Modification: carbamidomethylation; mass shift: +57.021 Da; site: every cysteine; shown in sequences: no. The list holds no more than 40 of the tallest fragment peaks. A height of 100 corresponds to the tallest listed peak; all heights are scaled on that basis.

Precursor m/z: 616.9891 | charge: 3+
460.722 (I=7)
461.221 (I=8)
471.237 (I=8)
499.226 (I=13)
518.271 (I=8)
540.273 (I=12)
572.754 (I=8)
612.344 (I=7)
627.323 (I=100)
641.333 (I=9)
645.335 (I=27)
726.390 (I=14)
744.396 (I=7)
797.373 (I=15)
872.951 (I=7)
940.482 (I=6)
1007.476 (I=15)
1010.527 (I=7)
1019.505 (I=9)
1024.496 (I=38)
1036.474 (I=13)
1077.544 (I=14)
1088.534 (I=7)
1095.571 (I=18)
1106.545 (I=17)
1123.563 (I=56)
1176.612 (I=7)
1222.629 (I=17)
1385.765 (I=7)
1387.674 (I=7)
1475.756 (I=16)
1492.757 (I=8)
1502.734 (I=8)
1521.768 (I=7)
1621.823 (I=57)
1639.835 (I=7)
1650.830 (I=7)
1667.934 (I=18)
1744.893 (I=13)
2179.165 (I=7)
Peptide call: not identified

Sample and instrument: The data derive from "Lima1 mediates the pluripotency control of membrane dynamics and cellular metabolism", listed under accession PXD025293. Sample source (organism): Mus musculus. Sample details: treatment: proximity-dependent biotinylation of Lima1 interactors; extract: anti-biotin antibody enrichment of biotinylated peptides. Enzymatic digestion was performed using trypsin. Data were collected on timsTOF Pro. Fragment m/z values are singly charged equivalents where a charge could be assigned, and as recorded otherwise.